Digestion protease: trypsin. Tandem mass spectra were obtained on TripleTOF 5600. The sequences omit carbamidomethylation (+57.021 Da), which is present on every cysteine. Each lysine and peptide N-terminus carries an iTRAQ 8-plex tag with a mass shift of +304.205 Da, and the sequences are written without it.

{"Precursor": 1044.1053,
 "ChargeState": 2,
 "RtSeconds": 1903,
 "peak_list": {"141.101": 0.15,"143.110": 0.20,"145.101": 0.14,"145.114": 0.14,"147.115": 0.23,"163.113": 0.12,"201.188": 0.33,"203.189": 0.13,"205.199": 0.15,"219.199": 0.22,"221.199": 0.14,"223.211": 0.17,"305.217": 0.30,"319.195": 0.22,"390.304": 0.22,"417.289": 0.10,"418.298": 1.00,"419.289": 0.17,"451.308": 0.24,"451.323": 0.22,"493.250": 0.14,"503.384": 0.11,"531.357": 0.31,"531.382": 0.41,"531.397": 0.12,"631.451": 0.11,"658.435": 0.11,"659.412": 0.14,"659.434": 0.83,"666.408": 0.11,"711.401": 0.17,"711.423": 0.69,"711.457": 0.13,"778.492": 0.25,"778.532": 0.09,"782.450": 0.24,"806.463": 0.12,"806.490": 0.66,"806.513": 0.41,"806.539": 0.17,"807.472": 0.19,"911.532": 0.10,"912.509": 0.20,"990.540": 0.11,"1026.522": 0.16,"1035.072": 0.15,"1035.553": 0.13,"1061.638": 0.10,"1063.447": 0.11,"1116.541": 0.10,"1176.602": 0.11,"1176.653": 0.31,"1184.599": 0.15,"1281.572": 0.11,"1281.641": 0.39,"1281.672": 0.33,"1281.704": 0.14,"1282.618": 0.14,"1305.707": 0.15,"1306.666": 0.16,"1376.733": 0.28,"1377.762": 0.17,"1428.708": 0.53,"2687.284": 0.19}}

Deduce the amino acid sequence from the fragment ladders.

Neutral mass 2086.196 Da (precursor m/z 1044.1053, 2+).

From a start of water plus a proton (19.018), the y ions read from the C-terminal end:
y1 451.323: +432.305 = K(+304.21)
y3 711.423: +260.100 = a gap consistent with E + M, or L/I + M(+15.99), or P + Y
y(n) 1026.522: +315.099 = a stretch that the mass alone does not identify
y(n) 1184.599: +158.077 = a gap consistent with A + S, or G + T
y(n) 1428.708: +244.109 = a gap consistent with F + P, or L/I + M
Last y -> MH+ (whole peptide): 658.50 = a stretch that the mass alone does not identify

b series, read from the N-terminus, beginning at a proton (1.007):
b1 418.298: +417.291 = L/I with the terminal +304.21
b2 531.382: +113.084 = L/I
b3 659.434: +128.052 = Q
b4 806.513: +147.079 = F
b(n) 1061.638: +255.125 = a stretch that the mass alone does not identify
b(n) 1176.653: +115.015 = D
b(n) 1305.707: +129.054 = E
b(n) 1376.733: +71.026 = A
From the last b ion to the whole peptide (MH+, less water): 692.46 = a stretch that the mass alone does not identify

Across the two ladders, b 806.513 to the complement of y 1184.599: 97.10 = P

Partial sequence: LLQFP(158.077 Da)DEA(260.100 Da)K. Each L may be isoleucine.

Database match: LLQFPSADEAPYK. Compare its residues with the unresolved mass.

- SA: calculated 158.069, observed 158.077
- PY: calculated 260.116, observed 260.100
Peptide mass: 2086.156 Da (calculated).

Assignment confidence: 99%
Fragment ions: 451.323 y1 +K, 711.423 y3 +PY, 911.532 y5 +EA, 1026.522 y6 +D, 1184.599 y8 +SA, 1281.672 y9 +P, 1428.708 y10 +F, 418.298 b1 +L, 531.382 b2 +L, 659.434 b3 +Q, 806.513 b4 +F, 1061.638 b7 +PSA, 1176.653 b8 +D, 1305.707 b9 +E, 1376.733 b10 +A, 390.304 a1, 503.384 a2, 631.451 a3, 1035.072 precursor-H2O²⁺, 1035.553 precursor-NH3²⁺